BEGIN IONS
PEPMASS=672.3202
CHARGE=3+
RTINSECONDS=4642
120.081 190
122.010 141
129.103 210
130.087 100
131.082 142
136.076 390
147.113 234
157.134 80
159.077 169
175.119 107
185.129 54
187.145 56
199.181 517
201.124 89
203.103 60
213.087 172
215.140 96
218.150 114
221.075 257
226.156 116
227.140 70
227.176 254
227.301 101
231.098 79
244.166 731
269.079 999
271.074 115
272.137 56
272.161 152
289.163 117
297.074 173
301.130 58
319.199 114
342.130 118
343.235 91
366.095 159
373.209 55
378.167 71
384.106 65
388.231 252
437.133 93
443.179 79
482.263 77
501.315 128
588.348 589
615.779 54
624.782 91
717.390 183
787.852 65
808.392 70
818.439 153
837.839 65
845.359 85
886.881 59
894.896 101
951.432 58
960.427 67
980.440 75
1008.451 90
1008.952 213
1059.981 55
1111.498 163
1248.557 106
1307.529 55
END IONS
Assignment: LLVDYYHTSDYYYTAK
Confidence in the match: high
Alternative assignments: none
Matched intensity: 30% | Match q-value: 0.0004 | Protein: ABC transporter G family member 11 (ABCG11, Q8RXN0) | Residues: 342-357 | Species: Arabidopsis thaliana | Measured neutral mass: 2013.939 Da
Matched peaks:
129.103,y1-H2O
130.087,y1-NH3
136.076,imm(Y)
147.113,y1
199.181,a2
201.124,y2-NH3
218.150,y2
227.176,b2
319.199,y3
378.167,int(VDY)
482.263,y4
615.779,y10-H2O++
624.782,y10++
787.852,y12++
808.392,y6
845.359,y13++
894.896,y14++
951.432,y15++
1111.498,y9
1248.557,y10

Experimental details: The sample was obtained from Arabidopsis thaliana. The study tests whether the nine ATG8 isoforms of Arabidopsis thaliana have specialised functions, using a nonuple atg8 mutant complemented with single isoforms. Proximity labelling proteomics (TurboID fused to ATG8A or ATG8H, with TurboID alone as control) in seedlings under nitrogen starvation or control medium identifies isoform-specific interactors. The sample: strain: Col-0; material: seedlings, 7-day-old; extract: streptavidin pull-down of biotinylated proteins, on-bead trypsin digest. Protein digestion was performed with trypsin. Instrument used: Orbitrap Exploris 480. Fragmentation used: HCD.